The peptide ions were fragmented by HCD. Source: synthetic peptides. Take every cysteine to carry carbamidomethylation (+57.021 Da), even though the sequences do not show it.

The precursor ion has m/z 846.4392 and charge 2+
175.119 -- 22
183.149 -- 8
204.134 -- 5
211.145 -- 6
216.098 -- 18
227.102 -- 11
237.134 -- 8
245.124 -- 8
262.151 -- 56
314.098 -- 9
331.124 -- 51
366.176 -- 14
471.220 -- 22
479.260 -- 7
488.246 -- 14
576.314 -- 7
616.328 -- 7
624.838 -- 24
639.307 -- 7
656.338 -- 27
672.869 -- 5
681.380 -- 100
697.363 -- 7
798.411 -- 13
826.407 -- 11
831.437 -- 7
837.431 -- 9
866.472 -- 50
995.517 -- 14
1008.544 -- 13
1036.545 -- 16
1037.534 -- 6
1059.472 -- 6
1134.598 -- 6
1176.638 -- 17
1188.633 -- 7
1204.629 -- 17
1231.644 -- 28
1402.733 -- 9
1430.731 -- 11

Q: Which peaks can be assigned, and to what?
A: y1+ +R = 175.119, y2+ +S = 262.151, y4+ +PE = 488.246, y6+ +PA = 656.338, y8+ +PL = 866.472, y9+ +E = 995.517, y10++ +R = 576.314, y11++ +P = 624.838, y12++ +L = 681.380, b2+ +SQ = 216.098, b3+ +D = 331.124, b6+ +LPR = 697.363, b7+ +E = 826.407, b9+ +PL = 1036.545, b11+ +PA = 1204.629, b13+ +PE = 1430.731, y2-NH3+ = 245.124, y4-NH3+ = 471.220, y6-NH3+ = 639.307, y10-NH3+ = 1134.598, y11-NH3+ = 1231.644, y11-NH3++ = 616.328, y12-NH3++ = 672.869, b3-NH3+ = 314.098, a7+ = 798.411, a9+ = 1008.544, a11+ = 1176.638, a13+ = 1402.733, prec-H2O++ = 837.431, int(LP-CO) = 183.149, int(LP) = 211.145, int(EP) = 227.102

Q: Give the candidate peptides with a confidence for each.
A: SQDLPREPLPAPESR
Match confidence: confident, 99%
Also possible: none close